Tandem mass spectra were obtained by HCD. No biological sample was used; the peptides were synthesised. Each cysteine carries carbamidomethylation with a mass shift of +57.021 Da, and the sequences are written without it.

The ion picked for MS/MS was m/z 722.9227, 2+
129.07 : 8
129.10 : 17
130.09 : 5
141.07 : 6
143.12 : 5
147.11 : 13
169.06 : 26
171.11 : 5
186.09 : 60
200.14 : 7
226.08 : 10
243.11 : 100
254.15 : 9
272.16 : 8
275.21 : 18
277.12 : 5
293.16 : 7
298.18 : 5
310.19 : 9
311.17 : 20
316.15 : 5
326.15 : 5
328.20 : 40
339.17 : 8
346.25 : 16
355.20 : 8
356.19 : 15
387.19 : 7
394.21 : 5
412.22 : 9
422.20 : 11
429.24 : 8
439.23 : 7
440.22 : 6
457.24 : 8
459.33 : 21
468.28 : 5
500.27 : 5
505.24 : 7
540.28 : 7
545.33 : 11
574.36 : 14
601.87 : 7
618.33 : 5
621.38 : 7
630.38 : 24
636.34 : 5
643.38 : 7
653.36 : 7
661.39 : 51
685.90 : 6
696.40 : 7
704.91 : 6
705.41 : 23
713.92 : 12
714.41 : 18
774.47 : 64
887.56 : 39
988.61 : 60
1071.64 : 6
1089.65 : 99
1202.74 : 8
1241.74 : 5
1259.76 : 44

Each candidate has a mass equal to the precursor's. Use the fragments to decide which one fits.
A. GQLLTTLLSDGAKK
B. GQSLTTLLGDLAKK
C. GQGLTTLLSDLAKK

C
The number of matched b and y ions is 6 for A, 8 for B and 19 for C.

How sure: confident, 99%
Interpreted peaks:
129.10 → y_1-H2O
130.09 → y_1-NH3
143.12 → int. GL-CO
147.11 → y_1
169.06 → b_2-NH3
171.11 → int. GL
186.09 → b_2
200.14 → int. AK
226.08 → b_3-NH3
243.11 → b_3
254.15 → int. GLT-H2O
272.16 → int. GLT
275.21 → y_2
316.15 → int. LSD
328.20 → a_4
339.17 → b_4-NH3
346.25 → y_3
356.19 → b_4
387.19 → int. SDLA
439.23 → b_5-H2O
440.22 → b_5-NH3
457.24 → b_5
459.33 → y_4
540.28 → b_6-H2O
545.33 → y_10++
574.36 → y_5
601.87 → y_11++
621.38 → y_12-H2O++
630.38 → y_12++
643.38 → y_6-H2O
653.36 → b_7-H2O
661.39 → y_6
685.90 → y_13-NH3++
713.92 → prec-H2O++
714.41 → prec-NH3++
774.47 → y_7
887.56 → y_8
988.61 → y_9
1071.64 → y_10-H2O
1089.65 → y_10
1202.74 → y_11
1241.74 → y_12-H2O
1259.76 → y_12